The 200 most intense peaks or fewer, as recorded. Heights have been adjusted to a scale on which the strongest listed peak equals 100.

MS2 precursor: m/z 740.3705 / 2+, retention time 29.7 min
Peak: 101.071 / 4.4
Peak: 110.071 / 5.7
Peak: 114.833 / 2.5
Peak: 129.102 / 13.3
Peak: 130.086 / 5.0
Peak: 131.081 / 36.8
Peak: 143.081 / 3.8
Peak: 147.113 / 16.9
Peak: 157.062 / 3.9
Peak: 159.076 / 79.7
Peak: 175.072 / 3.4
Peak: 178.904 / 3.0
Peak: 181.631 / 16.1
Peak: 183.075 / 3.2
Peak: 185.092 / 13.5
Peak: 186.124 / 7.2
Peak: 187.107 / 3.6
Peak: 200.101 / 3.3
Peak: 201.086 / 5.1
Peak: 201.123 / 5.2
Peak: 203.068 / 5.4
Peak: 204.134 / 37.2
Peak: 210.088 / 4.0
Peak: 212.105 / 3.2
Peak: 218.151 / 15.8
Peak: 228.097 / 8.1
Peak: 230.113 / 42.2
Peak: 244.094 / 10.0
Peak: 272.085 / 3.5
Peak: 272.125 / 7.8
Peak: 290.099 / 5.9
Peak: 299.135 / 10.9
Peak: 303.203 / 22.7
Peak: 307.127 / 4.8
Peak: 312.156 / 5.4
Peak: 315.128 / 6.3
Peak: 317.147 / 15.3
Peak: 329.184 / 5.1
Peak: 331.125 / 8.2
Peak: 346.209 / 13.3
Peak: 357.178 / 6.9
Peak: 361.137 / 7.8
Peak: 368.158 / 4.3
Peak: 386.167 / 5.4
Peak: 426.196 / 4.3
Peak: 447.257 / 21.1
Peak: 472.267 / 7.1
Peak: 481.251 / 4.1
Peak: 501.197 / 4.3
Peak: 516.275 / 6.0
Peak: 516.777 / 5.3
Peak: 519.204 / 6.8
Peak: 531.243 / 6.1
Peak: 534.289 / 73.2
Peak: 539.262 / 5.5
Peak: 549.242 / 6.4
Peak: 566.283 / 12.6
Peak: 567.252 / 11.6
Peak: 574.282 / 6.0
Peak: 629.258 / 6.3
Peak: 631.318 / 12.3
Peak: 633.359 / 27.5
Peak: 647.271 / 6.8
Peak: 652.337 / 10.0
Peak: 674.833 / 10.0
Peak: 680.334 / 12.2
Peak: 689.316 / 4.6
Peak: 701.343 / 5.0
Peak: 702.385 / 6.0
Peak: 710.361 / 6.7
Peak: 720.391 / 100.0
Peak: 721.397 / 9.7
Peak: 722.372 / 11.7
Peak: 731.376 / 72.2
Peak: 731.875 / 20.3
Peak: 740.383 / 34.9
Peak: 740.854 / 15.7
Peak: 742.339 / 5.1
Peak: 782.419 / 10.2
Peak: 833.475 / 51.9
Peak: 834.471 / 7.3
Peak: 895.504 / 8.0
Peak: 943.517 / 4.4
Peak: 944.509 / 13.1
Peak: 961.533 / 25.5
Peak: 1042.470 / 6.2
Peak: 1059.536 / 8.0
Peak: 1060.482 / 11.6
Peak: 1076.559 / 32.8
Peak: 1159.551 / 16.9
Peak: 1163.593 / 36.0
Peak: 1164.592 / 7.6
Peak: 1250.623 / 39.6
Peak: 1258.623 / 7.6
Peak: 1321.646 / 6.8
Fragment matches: 147.113: y1 +K, 218.151: y2 +A, 346.209: y3 +Q, 447.257: y4 +T, 534.289: y5 +S, 633.359: y6 +V, 720.391: y7 +S, 833.475: y8 +L, 961.533: y9 +Q, 1076.559: y10 +D, 1163.593: y11 +S, 1250.623: y12 +S, 159.076: b2 +SA, 230.113: b3 +A, 317.147: b4 +S, 519.204: b6 +SD, 647.271: b7 +Q, 129.102: y1-H2O, 130.086: y1-NH3, 201.123: y2-NH3, 329.184: y3-NH3, 516.275: y5-H2O, 702.385: y7-H2O, 943.517: y9-H2O, 944.509: y9-NH3, 472.267: y9-H2O++, 1059.536: y10-NH3, 212.105: b3-H2O, 299.135: b4-H2O, 386.167: b5-H2O, 501.197: b6-H2O, 629.258: b7-H2O, 742.339: b8-H2O, 131.081: a2, 143.081: AA internal, 157.062: SS-H2O internal, 175.072: SS internal, 187.107: SV internal, 203.068: SD internal, 244.094: DQ internal, 290.099: SSD internal, 331.125: SDQ internal, 357.178: DQL internal, 361.137: ASSD internal, 101.071: Q immonium, 721.397: y7 isotope, 834.471: y8 isotope, 1164.592: y11 isotope
Sequence: SAASSDQLSVSTQAK, probability 90%
Mods: none | Calculated monoisotopic mass: 1478.7213 Da | Error: +3.5 ppm | Bond coverage: 13 of 14 | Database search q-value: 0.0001 | Stretches of unproven order: S1-A2

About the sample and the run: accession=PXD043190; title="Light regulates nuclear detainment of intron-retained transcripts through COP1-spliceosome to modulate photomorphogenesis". Source organism: Arabidopsis thaliana. Sample conditions: genotype: DCS3 overexpression (HA tag); treatment: immunoprecipitation bait DCS3 (HA tag). Cleaved with trypsin. Note that the data were acquired on Orbitrap Fusion with HCD fragmentation.